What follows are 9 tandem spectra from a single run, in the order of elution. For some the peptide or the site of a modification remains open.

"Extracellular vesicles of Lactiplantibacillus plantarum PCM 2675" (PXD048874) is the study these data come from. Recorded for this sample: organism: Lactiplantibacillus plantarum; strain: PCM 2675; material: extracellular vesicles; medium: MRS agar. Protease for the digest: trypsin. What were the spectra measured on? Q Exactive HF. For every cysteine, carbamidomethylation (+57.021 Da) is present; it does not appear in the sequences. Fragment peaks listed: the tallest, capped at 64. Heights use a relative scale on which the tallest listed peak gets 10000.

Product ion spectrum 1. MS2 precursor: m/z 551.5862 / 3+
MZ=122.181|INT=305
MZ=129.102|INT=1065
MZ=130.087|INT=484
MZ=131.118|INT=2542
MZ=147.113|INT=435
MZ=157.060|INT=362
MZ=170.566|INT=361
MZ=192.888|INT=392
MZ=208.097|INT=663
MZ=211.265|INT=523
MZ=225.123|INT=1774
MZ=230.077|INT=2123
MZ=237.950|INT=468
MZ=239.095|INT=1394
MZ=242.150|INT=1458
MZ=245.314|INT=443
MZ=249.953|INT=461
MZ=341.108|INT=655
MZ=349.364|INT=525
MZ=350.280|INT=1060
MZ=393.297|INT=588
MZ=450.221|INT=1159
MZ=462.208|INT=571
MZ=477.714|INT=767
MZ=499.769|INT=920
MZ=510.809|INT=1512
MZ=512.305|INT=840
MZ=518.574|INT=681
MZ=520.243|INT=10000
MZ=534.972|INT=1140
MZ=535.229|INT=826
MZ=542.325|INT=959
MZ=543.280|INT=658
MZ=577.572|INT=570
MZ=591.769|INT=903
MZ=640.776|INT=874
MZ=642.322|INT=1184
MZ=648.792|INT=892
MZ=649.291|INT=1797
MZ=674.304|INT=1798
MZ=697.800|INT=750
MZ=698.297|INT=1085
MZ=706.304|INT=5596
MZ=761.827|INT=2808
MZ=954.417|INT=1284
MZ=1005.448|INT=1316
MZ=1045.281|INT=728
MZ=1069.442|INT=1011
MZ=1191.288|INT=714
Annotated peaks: y1+ +K 147.113, y4+ +SSE 450.221, y8+ 954.417, y8++ 477.714, y9+ +D 1069.442, y9++ 535.229, y10++ +I 591.769, y11++ +N 648.792, y12++ +N[+0.9840] 706.304, b2+ +LQ 242.150, y1-H2O+ 129.102, y1-NH3+ 130.087, y9-CH4SO+ 1005.448, y12-CH4SO++ 674.304, y13-NH3++ 761.827, b2-NH3+ 225.123
Top candidate: LQN[+0.9840]NIDNM[+15.9949]KDSSEK
Confidence: 65%
Other contenders: LQNN[+0.9840]IDNM[+15.9949]KDSSEK - 25%

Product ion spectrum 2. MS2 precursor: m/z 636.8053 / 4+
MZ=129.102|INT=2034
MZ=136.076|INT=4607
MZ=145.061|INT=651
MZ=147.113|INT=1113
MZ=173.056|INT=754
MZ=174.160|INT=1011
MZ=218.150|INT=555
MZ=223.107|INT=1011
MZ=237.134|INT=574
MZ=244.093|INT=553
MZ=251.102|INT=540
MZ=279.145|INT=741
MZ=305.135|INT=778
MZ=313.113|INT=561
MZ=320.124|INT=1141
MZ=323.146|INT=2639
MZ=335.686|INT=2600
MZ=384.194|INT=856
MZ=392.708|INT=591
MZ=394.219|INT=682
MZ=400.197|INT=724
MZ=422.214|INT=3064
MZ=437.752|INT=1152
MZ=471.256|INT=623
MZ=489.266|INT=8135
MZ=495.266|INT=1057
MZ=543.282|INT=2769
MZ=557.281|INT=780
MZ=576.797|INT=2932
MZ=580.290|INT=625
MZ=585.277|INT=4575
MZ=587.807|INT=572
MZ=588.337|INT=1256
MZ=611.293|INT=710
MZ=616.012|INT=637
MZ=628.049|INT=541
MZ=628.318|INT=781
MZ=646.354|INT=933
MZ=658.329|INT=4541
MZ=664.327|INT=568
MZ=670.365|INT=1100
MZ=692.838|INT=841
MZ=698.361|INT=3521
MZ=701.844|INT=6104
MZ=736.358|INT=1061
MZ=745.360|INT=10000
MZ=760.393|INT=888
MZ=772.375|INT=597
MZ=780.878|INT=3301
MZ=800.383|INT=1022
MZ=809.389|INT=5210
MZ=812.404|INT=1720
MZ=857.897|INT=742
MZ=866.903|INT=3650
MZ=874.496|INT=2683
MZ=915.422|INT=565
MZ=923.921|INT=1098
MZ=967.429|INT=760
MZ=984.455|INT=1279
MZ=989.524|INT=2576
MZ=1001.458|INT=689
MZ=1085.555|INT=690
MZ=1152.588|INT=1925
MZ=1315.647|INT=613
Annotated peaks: y1+ +K 147.113, y2+ +A 218.150, y5+ +PSS 489.266, y6+ +V 588.337, y9+ +GTK 874.496, y9++ 437.752, y10+ +D 989.524, y10++ 495.266, y11+ +Y 1152.588, y11++ 576.797, y12+ +Y 1315.647, y12++ 658.329, y13++ +S 701.844, y14++ +S 745.360, y15++ +A 780.878, y16++ +G 809.389, y17++ +N[+0.9840] 866.903, y18++ +N 923.921, b3+ +GQH 323.146, b4+ +V 422.214, b5+ +Y 585.277, b6+ +L 698.361, b7+ +N 812.404, b9+ +N[+0.9840]G 984.455, y1-H2O+ 129.102, y5-H2O+ 471.256, y13-H2O++ 692.838, y14-H2O++ 736.358, y16-H2O++ 800.383, y17-H2O++ 857.897, b3-H2O+ 305.135, b9-NH3+ 967.429, a4+ 394.219, a5+ 557.281, a6+ 670.365, int(N[+0.9840]G-CO) 145.061, int(N[+0.9840]G) 173.056, int(SY-CO) 223.107, int(HV) 237.134, int(N[+0.9840]GA) 244.093, int(SY) 251.102, int(HVY) 400.197, immonium Y 136.076
Top candidate: GQHVYLNN[+0.9840]GASSYYDGTKVPSSAK
Confidence: 90%

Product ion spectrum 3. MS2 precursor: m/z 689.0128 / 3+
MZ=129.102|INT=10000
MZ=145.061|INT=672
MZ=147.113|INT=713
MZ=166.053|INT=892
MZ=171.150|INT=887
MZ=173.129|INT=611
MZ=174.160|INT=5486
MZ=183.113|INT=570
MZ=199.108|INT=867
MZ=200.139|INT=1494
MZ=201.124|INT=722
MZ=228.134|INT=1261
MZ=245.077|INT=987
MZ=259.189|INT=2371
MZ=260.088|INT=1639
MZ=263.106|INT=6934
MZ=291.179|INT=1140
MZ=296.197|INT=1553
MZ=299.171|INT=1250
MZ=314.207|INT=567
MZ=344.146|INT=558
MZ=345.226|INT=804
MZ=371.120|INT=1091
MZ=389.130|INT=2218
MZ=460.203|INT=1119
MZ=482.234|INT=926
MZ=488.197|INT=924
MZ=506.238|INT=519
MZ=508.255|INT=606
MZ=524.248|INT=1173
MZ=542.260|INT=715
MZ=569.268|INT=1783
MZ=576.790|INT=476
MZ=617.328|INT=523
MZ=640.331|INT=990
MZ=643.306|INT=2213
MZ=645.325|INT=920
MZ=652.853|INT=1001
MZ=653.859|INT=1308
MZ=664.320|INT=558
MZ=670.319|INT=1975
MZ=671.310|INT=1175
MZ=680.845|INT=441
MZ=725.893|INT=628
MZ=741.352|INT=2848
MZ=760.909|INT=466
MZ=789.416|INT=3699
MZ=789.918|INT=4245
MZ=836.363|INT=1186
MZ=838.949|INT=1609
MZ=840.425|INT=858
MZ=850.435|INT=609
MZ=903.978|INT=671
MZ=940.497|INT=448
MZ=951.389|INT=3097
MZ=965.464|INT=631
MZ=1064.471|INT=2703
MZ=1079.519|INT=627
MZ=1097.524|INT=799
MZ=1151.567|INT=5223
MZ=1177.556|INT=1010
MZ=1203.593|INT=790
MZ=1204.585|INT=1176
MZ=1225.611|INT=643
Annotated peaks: y4+ 482.234, y5+ +S 569.268, y6+ +T 670.319, y7+ +A 741.352, y8+ +V 840.425, y11+ +PDV 1151.567, y12++ +K 640.331, y15++ +AVA 760.909, y16++ +G 789.416, y17++ +V 838.949, b2+ +SG 145.061, b3+ +D 260.088, b4+ +E 389.130, b5+ +V 488.197, b13+ 1225.611, b4-H2O+ 371.120, a5+ 460.203, int(VGA) 228.134, int(GAVA) 299.171, int(DEV) 344.146, y16++ isotope 789.918
Top candidate: SGDEVGAVAKPDVVATSGSYR
Confidence: 99%

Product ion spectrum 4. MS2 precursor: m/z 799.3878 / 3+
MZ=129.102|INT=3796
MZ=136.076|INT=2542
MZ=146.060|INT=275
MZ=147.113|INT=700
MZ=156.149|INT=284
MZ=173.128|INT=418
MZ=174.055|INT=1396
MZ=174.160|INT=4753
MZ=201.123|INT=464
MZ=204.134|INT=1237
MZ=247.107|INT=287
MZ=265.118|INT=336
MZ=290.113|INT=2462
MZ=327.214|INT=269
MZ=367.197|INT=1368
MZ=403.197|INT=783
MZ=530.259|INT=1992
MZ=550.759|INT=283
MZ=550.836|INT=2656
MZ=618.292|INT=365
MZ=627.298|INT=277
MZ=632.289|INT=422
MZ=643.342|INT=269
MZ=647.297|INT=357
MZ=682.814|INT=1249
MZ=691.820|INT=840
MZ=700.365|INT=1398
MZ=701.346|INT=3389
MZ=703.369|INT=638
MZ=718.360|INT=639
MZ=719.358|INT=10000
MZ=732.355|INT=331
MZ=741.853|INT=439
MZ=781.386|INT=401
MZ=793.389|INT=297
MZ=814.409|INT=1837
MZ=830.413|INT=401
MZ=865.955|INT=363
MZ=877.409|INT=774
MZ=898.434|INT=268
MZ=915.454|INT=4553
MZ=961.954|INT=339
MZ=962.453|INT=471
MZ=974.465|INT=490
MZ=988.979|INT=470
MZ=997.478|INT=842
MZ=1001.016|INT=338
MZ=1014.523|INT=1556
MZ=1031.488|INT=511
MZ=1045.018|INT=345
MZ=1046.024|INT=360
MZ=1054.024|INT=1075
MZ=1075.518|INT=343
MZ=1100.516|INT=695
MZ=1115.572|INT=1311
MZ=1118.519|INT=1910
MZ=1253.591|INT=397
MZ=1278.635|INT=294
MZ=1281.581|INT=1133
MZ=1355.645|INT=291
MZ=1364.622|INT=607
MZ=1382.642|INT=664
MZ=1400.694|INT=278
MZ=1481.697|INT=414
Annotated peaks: y1+ +K 147.113, y2+ +G 204.134, y3+ +Y 367.197, y4+ +Y 530.259, y5+ +I 643.342, y6+ +G 700.365, y7+ +N 814.409, y8+ +T 915.454, y9+ +V 1014.523, y10+ +T 1115.572, y11+ +Y 1278.635, y18++ 961.954, y19++ +A 997.478, y20++ +I 1054.024, b2+ +AW[+31.9898] 290.113, b3+ +I 403.197, b7+ 830.413, b9+ +SG 974.465, b10+ +G 1031.488, b11+ +S 1118.519, b12+ +Y 1281.581, b13+ +T 1382.642, b13++ 691.820, b14+ +V 1481.697, b17++ +TNG 877.409, y1-H2O+ 129.102, y8-NH3+ 898.434, y20-H2O++ 1045.018, b11-H2O+ 1100.516, b11-H2O++ 550.759, b12-H2O++ 632.289, b13-H2O+ 1364.622, b13-H2O++ 682.814, a12+ 1253.591, p-H2O+++ 793.389, int(TV-CO) 173.128, int(TV) 201.123, int(YT-H2O) 247.107, int(YT) 265.118, immonium Y 136.076, y18++ isotope 962.453
Top candidate: AW[+31.9898]IAARESGGSYTVTNGIYYGK
Confidence: 90%

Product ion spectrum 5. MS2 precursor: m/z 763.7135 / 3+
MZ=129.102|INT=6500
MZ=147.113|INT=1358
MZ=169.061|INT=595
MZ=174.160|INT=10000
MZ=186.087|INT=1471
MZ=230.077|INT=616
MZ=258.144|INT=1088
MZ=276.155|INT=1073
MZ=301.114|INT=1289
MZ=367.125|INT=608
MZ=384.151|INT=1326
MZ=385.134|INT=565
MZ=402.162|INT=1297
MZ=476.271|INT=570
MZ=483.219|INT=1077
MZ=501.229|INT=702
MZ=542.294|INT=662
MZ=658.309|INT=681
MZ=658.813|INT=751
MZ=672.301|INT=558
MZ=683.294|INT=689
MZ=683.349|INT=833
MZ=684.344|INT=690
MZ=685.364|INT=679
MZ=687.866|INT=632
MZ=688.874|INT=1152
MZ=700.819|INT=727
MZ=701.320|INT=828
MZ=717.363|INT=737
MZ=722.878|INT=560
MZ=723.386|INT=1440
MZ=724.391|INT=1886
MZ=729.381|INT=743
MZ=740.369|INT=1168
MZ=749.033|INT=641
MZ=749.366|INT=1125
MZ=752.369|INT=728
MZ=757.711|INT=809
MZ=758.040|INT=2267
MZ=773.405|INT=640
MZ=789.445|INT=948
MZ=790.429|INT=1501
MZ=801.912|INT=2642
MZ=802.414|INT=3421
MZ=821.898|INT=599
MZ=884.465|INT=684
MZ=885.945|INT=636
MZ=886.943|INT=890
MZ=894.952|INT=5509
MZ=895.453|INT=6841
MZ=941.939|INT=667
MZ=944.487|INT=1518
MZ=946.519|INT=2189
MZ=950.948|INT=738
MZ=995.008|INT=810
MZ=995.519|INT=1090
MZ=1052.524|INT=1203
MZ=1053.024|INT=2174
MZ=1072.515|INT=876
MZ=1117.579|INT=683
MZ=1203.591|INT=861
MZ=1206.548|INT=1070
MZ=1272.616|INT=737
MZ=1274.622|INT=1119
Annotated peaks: -
Top candidate: unknown

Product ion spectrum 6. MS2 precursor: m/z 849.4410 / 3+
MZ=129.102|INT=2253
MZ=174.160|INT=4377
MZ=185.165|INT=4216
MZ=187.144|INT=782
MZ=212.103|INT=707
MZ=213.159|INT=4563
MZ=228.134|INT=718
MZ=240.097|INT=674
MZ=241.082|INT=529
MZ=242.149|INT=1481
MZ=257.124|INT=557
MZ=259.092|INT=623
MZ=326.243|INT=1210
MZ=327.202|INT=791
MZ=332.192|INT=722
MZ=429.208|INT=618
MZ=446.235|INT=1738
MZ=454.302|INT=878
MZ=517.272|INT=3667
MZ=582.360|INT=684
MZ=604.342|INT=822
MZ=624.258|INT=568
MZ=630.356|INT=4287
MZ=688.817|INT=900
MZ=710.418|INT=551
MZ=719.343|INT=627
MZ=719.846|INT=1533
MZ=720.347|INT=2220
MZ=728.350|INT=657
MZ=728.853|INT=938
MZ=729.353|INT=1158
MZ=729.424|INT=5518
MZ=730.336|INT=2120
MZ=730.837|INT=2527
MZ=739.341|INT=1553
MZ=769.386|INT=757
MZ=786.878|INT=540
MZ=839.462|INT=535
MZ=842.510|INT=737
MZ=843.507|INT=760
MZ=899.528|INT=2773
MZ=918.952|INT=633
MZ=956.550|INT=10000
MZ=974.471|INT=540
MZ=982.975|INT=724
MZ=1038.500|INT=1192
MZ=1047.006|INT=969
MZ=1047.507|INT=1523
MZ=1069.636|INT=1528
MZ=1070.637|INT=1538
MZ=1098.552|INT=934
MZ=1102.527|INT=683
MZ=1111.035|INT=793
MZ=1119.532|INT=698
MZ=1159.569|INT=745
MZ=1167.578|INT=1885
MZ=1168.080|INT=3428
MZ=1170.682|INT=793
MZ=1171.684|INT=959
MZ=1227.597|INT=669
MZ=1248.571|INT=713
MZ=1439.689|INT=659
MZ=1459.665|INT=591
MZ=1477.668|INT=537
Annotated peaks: y3+ +NAK 332.192, y4+ +N 446.235, y5+ +A 517.272, y6+ +I 630.356, y7+ +V 729.424, y8+ +I 842.510, y9+ +G 899.528, y10+ +G 956.550, y11+ +I 1069.636, y12+ +T 1170.682, y17++ 918.952, y18++ +Q 982.975, y19++ +Q 1047.006, y20++ +Q 1111.035, y21++ +L 1167.578, b2+ +VI 213.159, b3+ +L 326.243, b4+ +Q 454.302, b5+ +Q 582.360, b6+ +Q 710.418, b7+ +E 839.462, b9+ +EE[+21.9819] 1119.532, b10+ +E 1248.571, b12+ +QT 1477.668, y1-H2O+ 129.102, y4-NH3+ 429.208, y18-NH3++ 974.471, y19-NH3++ 1038.500, y20-NH3++ 1102.527, b12-H2O+ 1459.665, a2+ 185.165, int(IGG) 228.134, int(EE-H2O) 241.082, int(LQ) 242.149, int(QQ) 257.124, int(EE) 259.092, int(GGIV) 327.202, y8+ isotope 843.507, y19++ isotope 1047.507, y11+ isotope 1070.637, y21++ isotope 1168.080, y12+ isotope 1171.684
Top candidate: VILQQQEEEEQTIGGIVIANNAK plus a sodium ion in place of a proton (+21.982 Da), site not determined
Confidence: 90%

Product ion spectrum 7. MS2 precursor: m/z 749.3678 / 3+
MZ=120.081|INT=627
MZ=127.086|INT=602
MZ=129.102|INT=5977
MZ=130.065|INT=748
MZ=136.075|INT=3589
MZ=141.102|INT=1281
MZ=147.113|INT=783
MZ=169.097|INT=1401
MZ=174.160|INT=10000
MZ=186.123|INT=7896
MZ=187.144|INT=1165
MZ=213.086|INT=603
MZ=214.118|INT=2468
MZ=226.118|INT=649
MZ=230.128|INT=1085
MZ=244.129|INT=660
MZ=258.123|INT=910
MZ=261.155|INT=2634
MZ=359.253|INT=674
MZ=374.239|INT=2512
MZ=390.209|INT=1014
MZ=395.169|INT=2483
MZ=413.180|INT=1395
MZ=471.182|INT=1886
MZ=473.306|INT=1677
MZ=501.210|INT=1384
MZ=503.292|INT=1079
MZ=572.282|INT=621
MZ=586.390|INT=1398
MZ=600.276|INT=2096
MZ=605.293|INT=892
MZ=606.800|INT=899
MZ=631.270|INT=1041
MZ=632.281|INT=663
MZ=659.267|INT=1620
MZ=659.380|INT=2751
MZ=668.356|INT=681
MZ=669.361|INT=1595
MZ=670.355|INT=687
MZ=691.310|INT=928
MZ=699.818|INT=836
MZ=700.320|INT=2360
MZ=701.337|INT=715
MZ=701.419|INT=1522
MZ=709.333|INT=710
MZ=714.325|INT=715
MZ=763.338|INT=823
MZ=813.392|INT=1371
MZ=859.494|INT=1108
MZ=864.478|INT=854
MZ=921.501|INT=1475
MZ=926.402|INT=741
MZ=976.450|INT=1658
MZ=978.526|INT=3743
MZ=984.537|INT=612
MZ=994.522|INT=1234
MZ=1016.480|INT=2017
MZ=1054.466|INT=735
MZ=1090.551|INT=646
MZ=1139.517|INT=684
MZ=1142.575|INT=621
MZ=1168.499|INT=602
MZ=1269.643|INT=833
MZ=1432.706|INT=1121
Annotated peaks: y1+ +K 147.113, y2+ +N 261.155, y3+ +I 374.239, y4+ +V 473.306, y5+ +I 586.390, y6+ +D 701.419, y7+ +Y 864.478, y8+ +G 921.501, y9+ +G 978.526, y11+ +YQ 1269.643, y12+ +Y 1432.706, b2+ +NV 214.118, b6+ 714.325, b7+ +V 813.392, b8+ +Y 976.450, b9+ +Y 1139.517, b12++ +QGG 691.310, y1-H2O+ 129.102, y2-NH3+ 244.129, a2+ 186.123, int(DFTH) 501.210, immonium F 120.081, immonium Y 136.075
Top candidate: NVDFTHVYYQGGYDIVINK with an M+1 precursor
Confidence: 99%

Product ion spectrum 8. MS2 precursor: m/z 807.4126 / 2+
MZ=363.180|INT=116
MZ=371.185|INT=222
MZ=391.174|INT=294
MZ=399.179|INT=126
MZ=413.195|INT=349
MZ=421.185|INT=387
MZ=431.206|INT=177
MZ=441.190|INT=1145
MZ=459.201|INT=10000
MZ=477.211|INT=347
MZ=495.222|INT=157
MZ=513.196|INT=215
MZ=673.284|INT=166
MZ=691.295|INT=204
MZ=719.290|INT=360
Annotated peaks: -
Top candidate: SM[+15.9949]SFDSLLVALQTGK with an M+1 precursor
Confidence: 30%

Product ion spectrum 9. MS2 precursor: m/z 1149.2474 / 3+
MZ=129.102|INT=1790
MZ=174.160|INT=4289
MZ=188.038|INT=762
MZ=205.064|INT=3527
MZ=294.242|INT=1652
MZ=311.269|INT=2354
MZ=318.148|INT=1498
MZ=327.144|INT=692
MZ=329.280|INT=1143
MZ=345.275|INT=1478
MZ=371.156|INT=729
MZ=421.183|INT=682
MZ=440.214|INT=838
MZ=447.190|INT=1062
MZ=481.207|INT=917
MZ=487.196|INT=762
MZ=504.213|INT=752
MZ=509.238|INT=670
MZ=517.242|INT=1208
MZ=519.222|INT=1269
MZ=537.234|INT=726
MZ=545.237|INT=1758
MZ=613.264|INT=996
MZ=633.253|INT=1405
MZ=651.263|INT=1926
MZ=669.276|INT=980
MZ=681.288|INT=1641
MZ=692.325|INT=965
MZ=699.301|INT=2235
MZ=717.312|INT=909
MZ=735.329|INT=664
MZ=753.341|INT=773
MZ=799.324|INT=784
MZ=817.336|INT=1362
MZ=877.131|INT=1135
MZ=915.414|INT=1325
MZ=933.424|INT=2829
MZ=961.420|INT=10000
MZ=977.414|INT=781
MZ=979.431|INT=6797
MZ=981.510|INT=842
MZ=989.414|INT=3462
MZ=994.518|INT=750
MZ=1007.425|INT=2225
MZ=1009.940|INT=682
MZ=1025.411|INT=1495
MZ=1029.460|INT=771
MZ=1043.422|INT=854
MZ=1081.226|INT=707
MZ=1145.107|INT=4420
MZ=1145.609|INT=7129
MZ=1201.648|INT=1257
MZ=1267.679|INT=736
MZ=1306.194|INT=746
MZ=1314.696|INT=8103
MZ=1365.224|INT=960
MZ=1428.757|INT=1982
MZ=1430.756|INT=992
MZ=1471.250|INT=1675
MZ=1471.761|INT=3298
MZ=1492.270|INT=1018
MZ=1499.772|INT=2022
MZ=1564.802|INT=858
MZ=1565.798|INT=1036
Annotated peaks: y14+ 1428.757, y22++ 1145.107, y23++ +L 1201.648, y25++ +PE 1314.696, y26++ +T 1365.224, y28++ +PD 1471.250, y29++ +G 1499.772, b2+ +GM[+15.9949] 205.064, b3+ +I 318.148, b4+ +E 447.190, b5+ +G 504.213, b8+ +PDT 817.336, y1-H2O+ 129.102, y25-NH3++ 1306.194, b5-CH4SO+ 440.214, b8-CH4SO+ 753.341, b8-H2O+ 799.324, b10-CH4SO+ 979.431, int(GPDT) 371.156, y22++ isotope 1145.609, y28++ isotope 1471.761
Top candidate: GM[+15.9949]IEGPDTPELPASILQNHPDVTVIIDEAAASK with an M+1 precursor
Confidence: 90%